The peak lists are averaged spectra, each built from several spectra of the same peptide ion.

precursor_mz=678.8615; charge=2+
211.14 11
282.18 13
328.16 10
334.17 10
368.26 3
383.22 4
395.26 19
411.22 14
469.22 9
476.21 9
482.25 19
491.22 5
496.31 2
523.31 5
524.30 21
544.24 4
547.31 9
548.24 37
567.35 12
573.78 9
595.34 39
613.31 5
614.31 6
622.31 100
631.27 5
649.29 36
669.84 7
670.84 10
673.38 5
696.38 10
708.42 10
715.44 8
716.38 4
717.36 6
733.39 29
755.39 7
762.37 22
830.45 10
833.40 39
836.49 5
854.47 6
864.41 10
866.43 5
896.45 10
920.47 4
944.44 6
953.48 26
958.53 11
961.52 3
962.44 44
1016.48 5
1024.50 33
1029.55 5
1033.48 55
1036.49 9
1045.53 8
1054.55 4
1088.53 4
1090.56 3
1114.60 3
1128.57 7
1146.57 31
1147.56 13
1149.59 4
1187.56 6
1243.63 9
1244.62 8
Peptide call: IPLAEALTGYTAH (99%)
Chemical formula: C62H97N15O19 | Calculated mass: 1355.7085 Da | Backbone bonds with an ion: 10 of 12
Peak assignments:
m/z 211.14: b2
m/z 282.18: int(PLA)
m/z 328.16: y3
m/z 395.26: b4
m/z 411.22: int(PLAE)
m/z 482.25: int(PLAEA)
m/z 491.22: y4
m/z 496.31: a5
m/z 524.30: b5
m/z 548.24: y5
m/z 567.35: a6
m/z 573.78: y11^2
m/z 595.34: b6
m/z 613.31: y12-H2O^2
m/z 622.31: y12^2
m/z 631.27: y6-H2O
m/z 649.29: y6
m/z 669.84: p-H2O^2
m/z 708.42: b7
m/z 762.37: y7
m/z 833.40: y8
m/z 944.44: y9-H2O
m/z 962.44: y9
m/z 1029.55: b10
m/z 1033.48: y10
m/z 1146.57: y11
m/z 1147.56: y11 M+1

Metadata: Sample origin: Zea mays. Fragmentation was carried out by CID.